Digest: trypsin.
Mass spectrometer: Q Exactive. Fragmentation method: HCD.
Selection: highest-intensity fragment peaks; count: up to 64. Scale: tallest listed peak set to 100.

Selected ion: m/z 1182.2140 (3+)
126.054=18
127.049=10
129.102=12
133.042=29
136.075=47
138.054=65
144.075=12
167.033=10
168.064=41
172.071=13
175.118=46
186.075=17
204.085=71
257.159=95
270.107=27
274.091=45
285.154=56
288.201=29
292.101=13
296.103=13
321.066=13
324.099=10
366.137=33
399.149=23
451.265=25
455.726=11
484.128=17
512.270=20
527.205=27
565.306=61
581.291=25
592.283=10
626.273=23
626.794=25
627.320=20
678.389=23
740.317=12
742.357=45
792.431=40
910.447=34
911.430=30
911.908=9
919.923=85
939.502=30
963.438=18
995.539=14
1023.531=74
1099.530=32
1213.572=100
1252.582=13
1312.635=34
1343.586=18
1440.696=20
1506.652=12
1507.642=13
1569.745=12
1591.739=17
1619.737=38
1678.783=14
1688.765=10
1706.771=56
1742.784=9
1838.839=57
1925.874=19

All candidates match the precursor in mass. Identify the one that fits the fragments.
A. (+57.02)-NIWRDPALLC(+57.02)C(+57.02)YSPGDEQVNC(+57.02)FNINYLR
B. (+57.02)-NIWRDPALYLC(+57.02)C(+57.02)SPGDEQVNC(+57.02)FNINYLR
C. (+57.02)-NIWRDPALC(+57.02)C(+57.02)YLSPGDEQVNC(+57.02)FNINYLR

Best fit: C
b and y ion matches: 25 for A, 25 for B and 28 for C.

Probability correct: 90%
Assigned peaks:
133.04  imm C(cam)
136.08  imm Y
144.08  a1
172.07  b1
175.12  y1
257.16  a2
270.11  internal PGD
285.15  b2
288.20  y2
296.10  internal C(+57.02)Y-CO
321.07  internal C(+57.02)C(+57.02)
324.10  internal C(+57.02)Y
399.15  internal PGDE
451.27  y3
455.73  b7^2
484.13  internal C(+57.02)C(+57.02)Y
512.27  b8^2
527.21  internal PGDEQ
565.31  y4
592.28  b9^2
626.27  internal PGDEQV
678.39  y5
742.36  b5
792.43  y6
910.45  b7
919.92  y15^2
939.50  y7
963.44  y16^2
995.54  a8
1023.53  b8
1099.53  y8
1213.57  y9
1312.64  y10
1343.59  b10
1440.70  y11
1506.65  b11
1569.75  y12
1591.74  a12
1619.74  b12
1678.78  a13
1688.77  b13-H2O
1706.77  b13
1838.84  y15
1925.87  y16